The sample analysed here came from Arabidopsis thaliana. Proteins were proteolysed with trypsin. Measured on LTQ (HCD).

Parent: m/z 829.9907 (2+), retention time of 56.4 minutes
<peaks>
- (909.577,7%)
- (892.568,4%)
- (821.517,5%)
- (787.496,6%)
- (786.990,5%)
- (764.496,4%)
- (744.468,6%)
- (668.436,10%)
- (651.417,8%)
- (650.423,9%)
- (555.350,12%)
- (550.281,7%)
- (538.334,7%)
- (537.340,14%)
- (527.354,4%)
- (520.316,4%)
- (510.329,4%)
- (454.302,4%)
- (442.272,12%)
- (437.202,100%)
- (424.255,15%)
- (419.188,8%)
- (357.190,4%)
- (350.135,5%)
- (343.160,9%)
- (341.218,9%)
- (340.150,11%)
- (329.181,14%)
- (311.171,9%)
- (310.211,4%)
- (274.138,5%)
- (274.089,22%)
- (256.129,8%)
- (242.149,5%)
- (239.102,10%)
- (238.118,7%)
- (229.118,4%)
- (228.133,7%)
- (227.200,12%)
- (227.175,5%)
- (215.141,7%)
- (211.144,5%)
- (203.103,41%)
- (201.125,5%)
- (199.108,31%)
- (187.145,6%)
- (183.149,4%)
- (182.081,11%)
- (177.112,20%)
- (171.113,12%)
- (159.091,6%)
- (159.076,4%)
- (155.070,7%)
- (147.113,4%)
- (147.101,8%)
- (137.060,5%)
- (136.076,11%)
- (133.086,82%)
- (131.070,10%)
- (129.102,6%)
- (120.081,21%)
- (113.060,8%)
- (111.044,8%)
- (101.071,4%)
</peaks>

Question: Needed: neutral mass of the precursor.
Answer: The expression (m/z − 1.00728) × 2 evaluates to 1657.967 Da.

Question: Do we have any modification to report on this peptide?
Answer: No, none.

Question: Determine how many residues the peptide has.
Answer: Residues: 16.

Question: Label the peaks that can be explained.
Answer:
ion	m/z
y1	182.081
y2	239.102
y3	340.150
y4	437.202
y5	550.281
b2	215.141
b3	329.181
b5	555.350
b6	668.436
b9	909.577
y4-H2O	419.188
b3-H2O	311.171
b4-H2O	424.255
b5-H2O	537.340
b6-H2O	650.423
b7-NH3	764.496
b8-NH3	821.517
a2	187.145
a5	527.354
internal TG	159.076
internal LG	171.113
internal LP-CO	183.149
internal PT	199.108
internal LS	201.125
internal LP	211.144
internal LL	227.175
internal LN	228.133
internal PTG-H2O	238.118
internal LGA	242.149
internal PTG	256.129
internal LNL	341.218
internal LNLL	454.302
Imm-Y	136.076

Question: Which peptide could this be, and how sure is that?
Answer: TLNLLLLGALSLPTGY (99%)

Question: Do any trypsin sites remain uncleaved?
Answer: Zero missed sites.

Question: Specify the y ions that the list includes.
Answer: y1, y2, y3, y4 and y5.

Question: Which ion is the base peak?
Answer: m/z 437.202 = y4; the last 4 residues (PTGY), charge 1+.